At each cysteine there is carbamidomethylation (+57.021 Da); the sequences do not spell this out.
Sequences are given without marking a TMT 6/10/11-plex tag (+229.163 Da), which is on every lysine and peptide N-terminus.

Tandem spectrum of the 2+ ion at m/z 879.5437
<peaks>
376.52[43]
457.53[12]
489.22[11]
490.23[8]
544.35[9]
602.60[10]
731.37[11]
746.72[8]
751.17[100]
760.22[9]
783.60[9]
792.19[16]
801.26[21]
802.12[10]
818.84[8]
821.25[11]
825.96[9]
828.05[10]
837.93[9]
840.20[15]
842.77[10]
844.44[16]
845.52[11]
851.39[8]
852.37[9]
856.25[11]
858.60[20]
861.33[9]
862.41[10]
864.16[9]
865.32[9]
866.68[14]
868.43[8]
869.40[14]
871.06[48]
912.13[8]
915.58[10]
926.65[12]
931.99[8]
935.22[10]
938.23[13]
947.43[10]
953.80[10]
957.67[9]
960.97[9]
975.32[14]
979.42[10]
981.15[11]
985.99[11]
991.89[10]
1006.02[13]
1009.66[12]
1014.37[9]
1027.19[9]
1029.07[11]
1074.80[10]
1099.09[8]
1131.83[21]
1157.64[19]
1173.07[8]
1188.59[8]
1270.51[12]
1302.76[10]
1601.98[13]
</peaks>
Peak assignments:
mz,ion
376.52,y1
489.22,y2
544.35,b3
731.37,y4
801.26,b5
802.12,b5 13C
844.44,y5
845.52,y5 13C
957.67,y6
Candidate: NLSQEIIELLK
Probability correct: 0.99
PTMs: only the fixed ones
Monoisotopic mass: 1757.0704 Da
Explained intensity: 16%
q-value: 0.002
Protein's organism: Mus musculus
Observed mass: 1757.073 Da
Stretches of unproven order: N1-S3, Q4-E5, E8-L9

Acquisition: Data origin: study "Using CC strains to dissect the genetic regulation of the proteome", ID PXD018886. The sample was sourced from Mus musculus. Experimental condition: material: liver; strain: Collaborative Cross inbred strains (mixed); mixed: 10 Collaborative Cross mice of both sexes plus pooled reference channel. The protease used was trypsin. Fragmentation: CID; instrument: Orbitrap Fusion Lumos. Fragment masses are of low resolution, good to about 0.5 m/z.